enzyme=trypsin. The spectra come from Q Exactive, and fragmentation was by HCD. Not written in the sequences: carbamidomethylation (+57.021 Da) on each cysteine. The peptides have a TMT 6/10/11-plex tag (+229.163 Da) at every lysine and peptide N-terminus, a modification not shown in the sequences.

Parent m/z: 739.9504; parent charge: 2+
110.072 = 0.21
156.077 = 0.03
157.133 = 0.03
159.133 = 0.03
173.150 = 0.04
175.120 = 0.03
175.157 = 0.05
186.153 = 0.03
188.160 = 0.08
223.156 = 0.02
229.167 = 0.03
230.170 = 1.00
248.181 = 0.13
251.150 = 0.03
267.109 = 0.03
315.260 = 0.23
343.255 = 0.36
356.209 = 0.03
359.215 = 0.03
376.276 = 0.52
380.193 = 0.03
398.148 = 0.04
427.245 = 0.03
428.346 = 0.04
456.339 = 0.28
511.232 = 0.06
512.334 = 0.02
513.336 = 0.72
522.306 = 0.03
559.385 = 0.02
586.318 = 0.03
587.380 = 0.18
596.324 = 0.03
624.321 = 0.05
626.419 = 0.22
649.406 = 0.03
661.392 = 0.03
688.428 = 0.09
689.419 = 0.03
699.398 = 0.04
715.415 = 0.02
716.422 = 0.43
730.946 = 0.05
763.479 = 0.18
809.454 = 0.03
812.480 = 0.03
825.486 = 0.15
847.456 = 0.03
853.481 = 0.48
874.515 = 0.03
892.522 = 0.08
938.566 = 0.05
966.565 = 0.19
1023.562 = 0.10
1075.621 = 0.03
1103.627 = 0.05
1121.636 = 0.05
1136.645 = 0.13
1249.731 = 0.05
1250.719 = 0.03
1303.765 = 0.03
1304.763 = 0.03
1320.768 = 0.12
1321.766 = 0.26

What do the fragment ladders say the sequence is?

Precursor m/z 739.9504, charge 2+, neutral mass 1477.886 Da.

y series | from C-terminus | start H2O + H+ (19.018):
y1 376.276: +357.258 = K(+229.16)
y2 513.336: +137.060 = H
y3 626.419: +113.083 = L/I
y4 763.479: +137.060 = H
y5 892.522: +129.043 = E
y6 1023.562: +131.040 = M
y7 1136.645: +113.083 = L/I
End of the y ladder to MH+: 342.25 = L/I with the terminal +229.16

Start at 1.007 (a proton) and follow the b series from the N-terminus:
b1 343.255: +342.248 = L/I with the terminal +229.16
b2 456.339: +113.084 = L/I
b3 587.380: +131.041 = M
b4 716.422: +129.042 = E
b5 853.481: +137.059 = H
b6 966.565: +113.084 = L/I
b7 1103.627: +137.062 = H
Step from the final b ion to the whole peptide (MH+ - H2O): 357.26 = K(+229.16)

Calculated mass 1477.884 Da; matched peptide ILMEHIHK. The ladders do not distinguish L from I.

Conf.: 99%
Annotated peaks:
110.072: imm H
223.156: HI-CO internal
230.170: intact tag
251.150: HI internal
267.109: EH internal
315.260: a1
343.255: b1
376.276: y1
380.193: EHI internal
398.148: MEH internal
427.245: b5++
428.346: a2
456.339: b2
511.232: LMEH internal
513.336: y2
559.385: a3
587.380: b3
626.419: y3
688.428: a4
716.422: b4
730.946: precursor-H2O++
763.479: y4
825.486: a5
853.481: b5
874.515: y5-H2O
892.522: y5
938.566: a6
966.565: b6
1023.562: y6
1103.627: b7
1136.645: y7